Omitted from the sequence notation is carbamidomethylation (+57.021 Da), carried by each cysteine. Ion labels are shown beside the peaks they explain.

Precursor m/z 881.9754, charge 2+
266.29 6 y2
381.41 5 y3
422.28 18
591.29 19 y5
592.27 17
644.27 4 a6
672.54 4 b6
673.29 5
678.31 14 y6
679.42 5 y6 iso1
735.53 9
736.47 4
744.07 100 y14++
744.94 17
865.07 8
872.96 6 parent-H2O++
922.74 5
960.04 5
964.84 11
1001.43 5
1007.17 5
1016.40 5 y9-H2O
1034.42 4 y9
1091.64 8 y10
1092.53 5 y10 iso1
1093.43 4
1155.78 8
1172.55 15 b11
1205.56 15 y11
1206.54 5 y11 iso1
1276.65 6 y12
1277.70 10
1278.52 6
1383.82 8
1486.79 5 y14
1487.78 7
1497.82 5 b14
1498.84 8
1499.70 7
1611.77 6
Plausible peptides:
- LYPIANGNNQSPIDIK(+6.02) (near certain, 99%)
Mods: a heavy SILAC label on K16
Monoisotopic mass: 1761.9357 Da
Intensity explained: 58%
Backbone bonds with an ion: 9 of 15
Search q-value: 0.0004
Source protein: Carbonic anhydrase 1 (Ca1, P13634)
Position in protein: 20-35
Organism: Mus musculus
Observed mass: 1761.936 Da

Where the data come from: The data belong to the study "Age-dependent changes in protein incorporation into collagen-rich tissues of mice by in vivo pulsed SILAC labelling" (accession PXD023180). The sample analysed here came from Mus musculus. The sample: treatment: pulsed SILAC heavy lysine diet. Proteolysis was carried out with trypsin. The experiment used CID for fragmentation. MS2 resolution: low (0.5 m/z tolerance).